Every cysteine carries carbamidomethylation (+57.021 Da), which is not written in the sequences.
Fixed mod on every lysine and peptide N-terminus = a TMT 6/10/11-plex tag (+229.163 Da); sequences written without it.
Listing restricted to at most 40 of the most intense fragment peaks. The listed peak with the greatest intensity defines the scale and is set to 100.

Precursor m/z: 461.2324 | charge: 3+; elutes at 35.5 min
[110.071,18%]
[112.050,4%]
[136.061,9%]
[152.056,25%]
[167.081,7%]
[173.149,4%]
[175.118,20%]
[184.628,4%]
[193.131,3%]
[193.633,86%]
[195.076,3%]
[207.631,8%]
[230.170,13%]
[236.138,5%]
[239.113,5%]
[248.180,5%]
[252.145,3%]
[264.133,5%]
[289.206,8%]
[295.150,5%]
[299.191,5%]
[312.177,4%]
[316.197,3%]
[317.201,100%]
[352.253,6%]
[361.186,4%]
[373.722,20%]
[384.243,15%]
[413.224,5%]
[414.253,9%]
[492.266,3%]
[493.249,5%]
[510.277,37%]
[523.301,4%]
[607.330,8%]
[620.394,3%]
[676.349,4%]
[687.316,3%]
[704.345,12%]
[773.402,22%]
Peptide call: SPPPS(+79.97)PPTHR
Match confidence: near certain
Not ruled out: none
Modifications: phosphorylation on S5 | Chemical formula: C55[13C]4H94N16[15N]O19P | Monoisotopic mass: 1380.6754 Da | Matched intensity: 52% | Bonds covered: 7 of 9 | Protein match: Nuclear envelope pore membrane protein POM 121 (POM121, Q96HA1) | Protein positions: 184-193 | Residues whose order the peaks leave open: P3-S5
Fragment annotation:
[110.071,18%] = Imm-H
[112.050,4%] = unassigned
[136.061,9%] = unassigned
[152.056,25%] = unassigned
[167.081,7%] = unassigned
[173.149,4%] = unassigned
[175.118,20%] = y1
[184.628,4%] = unassigned
[193.131,3%] = unassigned
[193.633,86%] = unassigned
[195.076,3%] = unassigned
[207.631,8%] = unassigned
[230.170,13%] = intact tag
[236.138,5%] = unassigned
[239.113,5%] = internal-TH
[248.180,5%] = unassigned
[252.145,3%] = unassigned
[264.133,5%] = unassigned
[289.206,8%] = a1
[295.150,5%] = y2-17
[299.191,5%] = unassigned
[312.177,4%] = y2
[316.197,3%] = unassigned
[317.201,100%] = b1
[352.253,6%] = unassigned
[361.186,4%] = unassigned
[373.722,20%] = unassigned
[384.243,15%] = unassigned
[413.224,5%] = y3
[414.253,9%] = b2
[492.266,3%] = y4-18
[493.249,5%] = y4-17
[510.277,37%] = y4
[523.301,4%] = unassigned
[607.330,8%] = y5
[620.394,3%] = unassigned
[676.349,4%] = y6-98
[687.316,3%] = unassigned
[704.345,12%] = unassigned
[773.402,22%] = y7-98

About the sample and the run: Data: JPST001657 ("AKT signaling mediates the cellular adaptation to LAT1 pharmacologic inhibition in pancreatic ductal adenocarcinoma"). Organism: Homo sapiens. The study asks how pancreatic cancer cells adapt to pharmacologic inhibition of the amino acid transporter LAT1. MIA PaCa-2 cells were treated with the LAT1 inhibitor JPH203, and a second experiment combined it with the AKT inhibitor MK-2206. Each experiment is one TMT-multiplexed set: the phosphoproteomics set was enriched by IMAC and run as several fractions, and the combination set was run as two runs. The peptides result from digestion with trypsin. Instrument used: Q Exactive.